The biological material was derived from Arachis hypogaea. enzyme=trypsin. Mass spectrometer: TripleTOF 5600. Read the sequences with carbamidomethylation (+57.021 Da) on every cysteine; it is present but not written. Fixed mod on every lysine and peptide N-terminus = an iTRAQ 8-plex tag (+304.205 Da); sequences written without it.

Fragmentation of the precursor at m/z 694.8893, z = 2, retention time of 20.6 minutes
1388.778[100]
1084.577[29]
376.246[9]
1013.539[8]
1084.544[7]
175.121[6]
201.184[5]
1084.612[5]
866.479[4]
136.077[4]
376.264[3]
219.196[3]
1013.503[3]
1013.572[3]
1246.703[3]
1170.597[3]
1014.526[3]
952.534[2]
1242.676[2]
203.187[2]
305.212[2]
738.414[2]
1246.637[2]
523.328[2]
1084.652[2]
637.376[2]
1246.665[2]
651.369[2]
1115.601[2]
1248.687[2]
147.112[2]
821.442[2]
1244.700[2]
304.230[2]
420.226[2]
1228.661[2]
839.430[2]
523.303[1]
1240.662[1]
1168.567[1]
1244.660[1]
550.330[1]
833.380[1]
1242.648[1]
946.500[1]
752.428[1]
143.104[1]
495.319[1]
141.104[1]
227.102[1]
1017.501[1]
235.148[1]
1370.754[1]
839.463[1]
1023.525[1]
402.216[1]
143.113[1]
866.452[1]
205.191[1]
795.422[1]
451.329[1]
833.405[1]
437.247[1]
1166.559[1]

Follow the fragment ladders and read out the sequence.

The precursor's neutral mass is 1387.764 Da, given m/z 694.8893 and charge 2+.

y ions read from the C-terminal end; the starting point is water plus a proton (19.018):
y1 175.121: +156.103 = R
y3 437.247: +262.126 = a gap that fits V + Y (order open)
y4 550.330: +113.083 = L/I
y5 637.376: +87.046 = S
y6 738.414: +101.038 = T
y7 866.479: +128.065 = Q
y8 1013.539: +147.060 = F
Gap from the last y ion to MH+: 375.23 = A with the terminal +304.21

b series, N-terminal end first, starting from the mass of a proton (1.007):
b1 376.246: +375.239 = A with the terminal +304.21
b2 523.328: +147.082 = F
b3 651.369: +128.041 = Q
b4 752.428: +101.059 = T
b5 839.463: +87.035 = S
b6 952.534: +113.071 = L/I
b7 1115.601: +163.067 = Y
Step from the last b ion to MH+ less water: 255.16 = a gap that fits R + V (order open)

From b 1115.601, y 175.121 and the neutral mass: 99.06 = V

It matches AFQTSLYVR, which is 1387.777 Da by calculation. The steps do not tell L from I, so the letters chosen there are not shown by the ladders.

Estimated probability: 99%
What each peak is: 136.077 -> imm. Y; 175.121 -> y1; 305.212 -> cleaved tag; 376.246 -> b1; 420.226 -> y3-NH3; 437.247 -> y3; 495.319 -> a2; 523.328 -> b2; 550.330 -> y4; 637.376 -> y5; 651.369 -> b3; 738.414 -> y6; 752.428 -> b4; 821.442 -> b5-H2O; 839.463 -> b5; 866.479 -> y7; 952.534 -> b6; 1013.539 -> y8; 1115.601 -> b7; 1388.778 -> parent